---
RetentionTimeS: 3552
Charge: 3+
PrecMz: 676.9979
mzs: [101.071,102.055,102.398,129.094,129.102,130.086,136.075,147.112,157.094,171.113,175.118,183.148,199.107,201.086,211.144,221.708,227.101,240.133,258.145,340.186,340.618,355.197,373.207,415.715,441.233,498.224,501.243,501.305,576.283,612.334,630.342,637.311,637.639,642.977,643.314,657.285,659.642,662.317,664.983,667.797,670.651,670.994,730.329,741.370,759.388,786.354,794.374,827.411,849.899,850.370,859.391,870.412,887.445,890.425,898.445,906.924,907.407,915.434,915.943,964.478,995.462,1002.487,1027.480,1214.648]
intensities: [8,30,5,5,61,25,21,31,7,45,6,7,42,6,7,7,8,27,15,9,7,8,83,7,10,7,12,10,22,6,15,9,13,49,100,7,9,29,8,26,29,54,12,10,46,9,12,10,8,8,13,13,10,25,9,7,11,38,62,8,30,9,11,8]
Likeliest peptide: TPLEKEEAENQEEKPEK via the M+1 peak
Confidence in the match: 90%
PTMs: none
Elemental formula: C85H138N22O35
Monoisotopic mass: 2026.9695 Da
Source protein: Chromodomain-helicase-DNA-binding protein 3 (CHD3, Q12873)
Residues: 1569-1585
Fragment ions:
* 147.112 = y1
* 373.207 = y3
* 501.305 = y4
* 630.342 = y5
* 759.388 = y6
* 887.445 = y7
* 501.243 = y8(2+)
* 730.329 = y12(2+)
* 794.374 = y13(2+)
* 915.434 = y15(2+)
* 642.977 = y16(3+)
* 199.107 = b2
* 441.233 = b4
* 827.411 = b7
* 898.445 = b8
* 1027.480 = b9
* 129.102 = y1-H2O
* 130.086 = y1-NH3
* 258.145 = y2-H2O
* 355.197 = y3-H2O
* 612.334 = y5-H2O
* 741.370 = y6-H2O
* 870.412 = y7-NH3
* 657.285 = y11-NH3(2+)
* 849.899 = y14-H2O(2+)
* 850.370 = y14-NH3(2+)
* 906.924 = y15-NH3(2+)
* 171.113 = a2
* 670.651 = p-H2O(3+)
* 670.994 = p-NH3(3+)
* 183.148 = int PL-CO
* 201.086 = int EA
* 211.144 = int PL
* 227.101 = int PE
* 340.186 = int PLE
* 101.071 = Imm-Q
* 102.055 = Imm-E
* 643.314 = y16(3+) 13C
* 915.943 = y15(2+) 13C

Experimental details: Species: Homo sapiens. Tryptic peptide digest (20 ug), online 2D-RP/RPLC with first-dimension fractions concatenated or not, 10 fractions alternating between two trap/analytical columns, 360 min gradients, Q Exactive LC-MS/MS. Experimental condition: fraction: 10. Protein cleavage by trypsin. The technique used to fragment the peptides was HCD.